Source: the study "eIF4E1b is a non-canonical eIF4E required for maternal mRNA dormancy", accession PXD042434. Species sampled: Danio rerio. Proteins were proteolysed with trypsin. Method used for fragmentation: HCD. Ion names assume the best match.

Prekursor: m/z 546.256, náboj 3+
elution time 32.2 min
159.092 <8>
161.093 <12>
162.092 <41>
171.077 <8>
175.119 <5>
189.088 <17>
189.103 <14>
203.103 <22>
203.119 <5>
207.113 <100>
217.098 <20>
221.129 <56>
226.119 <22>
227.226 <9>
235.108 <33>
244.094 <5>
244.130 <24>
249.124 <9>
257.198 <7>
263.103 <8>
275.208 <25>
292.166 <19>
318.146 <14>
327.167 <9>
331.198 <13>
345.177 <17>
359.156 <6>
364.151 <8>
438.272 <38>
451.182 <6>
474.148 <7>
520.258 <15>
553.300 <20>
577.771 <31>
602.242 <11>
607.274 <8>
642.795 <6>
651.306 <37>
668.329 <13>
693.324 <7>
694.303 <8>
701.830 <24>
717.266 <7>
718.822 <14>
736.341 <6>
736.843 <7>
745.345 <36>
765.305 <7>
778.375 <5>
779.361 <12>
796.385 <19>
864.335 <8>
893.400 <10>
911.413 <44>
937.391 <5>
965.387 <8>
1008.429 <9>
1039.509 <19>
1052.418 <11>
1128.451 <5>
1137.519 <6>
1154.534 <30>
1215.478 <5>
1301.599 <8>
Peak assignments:
| m/z | ion |
|---|---|
| 275.208 | y2+ +KK |
| 438.272 | y3+ +Y |
| 553.300 | y4+ +D |
| 668.329 | y5+ +D |
| 796.385 | y6+ +Q |
| 911.413 | y7+ +D |
| 1039.509 | y8+ +K |
| 520.258 | y8++ |
| 1154.534 | y9+ +D |
| 577.771 | y9++ |
| 1301.599 | y10+ +F |
| 651.306 | y10++ |
| 701.830 | y11++ +T |
| 745.345 | y12++ +S |
| 235.108 | b2+ +FS |
| 257.198 | y2-H2O+ |
| 778.375 | y6-H2O+ |
| 779.361 | y6-NH3+ |
| 893.400 | y7-H2O+ |
| 1137.519 | y9-NH3+ |
| 642.795 | y10-NH3++ |
| 736.341 | y12-H2O++ |
| 217.098 | b2-H2O+ |
| 318.146 | b3-H2O+ |
| 207.113 | a2+ |
| 161.093 | int(ST-CO) |
| 171.077 | int(ST-H2O) |
| 189.088 | int(ST) |
| 221.129 | int(TF-CO) |
| 244.094 | int(DQ) |
| 244.130 | int(DK) |
| 249.124 | int(TF) |
| 263.103 | int(FD) |
| 292.166 | int(YK) |
| 359.156 | int(DKD) |
| 364.151 | int(TFD) |
| 451.182 | int(STFD) |
| 474.148 | int(DQDD) |
| 736.843 | y12-H2O++ isotope |
ID: FSTFDKDQDDYKK
Probability: 99%
Alternative assignments: none found
Modified residues: none
Elemental formula: C73H105N17O26
Intensity explained: 73%
Bond coverage: 11 of 12
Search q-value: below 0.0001
Protein match: Microfibril-associated glycoprotein 4-like (LOC100334800, A0A2R8PYX8)
Location: 173-185
Protein's organism: Danio rerio
Neutral mass: 1635.746 Da
Residues the ladder does not order: none